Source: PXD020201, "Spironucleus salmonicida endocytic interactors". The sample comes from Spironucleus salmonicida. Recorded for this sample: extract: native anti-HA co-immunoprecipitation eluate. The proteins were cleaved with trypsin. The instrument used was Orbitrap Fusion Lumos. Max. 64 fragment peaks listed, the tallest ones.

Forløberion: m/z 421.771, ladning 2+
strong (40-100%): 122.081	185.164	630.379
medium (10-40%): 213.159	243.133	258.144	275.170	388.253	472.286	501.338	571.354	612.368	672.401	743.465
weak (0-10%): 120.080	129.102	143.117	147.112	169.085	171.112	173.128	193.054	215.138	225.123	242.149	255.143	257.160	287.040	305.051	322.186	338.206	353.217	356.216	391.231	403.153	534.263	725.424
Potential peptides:
1. VLEILQK | 0.50
2. VIEILQK | 0.50
These differ only by I and L, which have the same mass.
Measured neutral mass: 841.527 Da
Fragment assignments under the best match:
m/z 147.112: y1
m/z 275.170: y2
m/z 388.253: y3
m/z 501.338: y4
m/z 630.379: y5
m/z 743.465: y6
m/z 213.159: b2
m/z 129.102: y1-H2O
m/z 257.160: y2-H2O
m/z 258.144: y2-NH3
m/z 612.368: y5-H2O
m/z 185.164: a2
m/z 215.138: LE-CO internal
m/z 225.123: LE-H2O internal
m/z 242.149: LQ internal
m/z 243.133: LE internal
m/z 338.206: LEI-H2O internal
m/z 356.216: LEI internal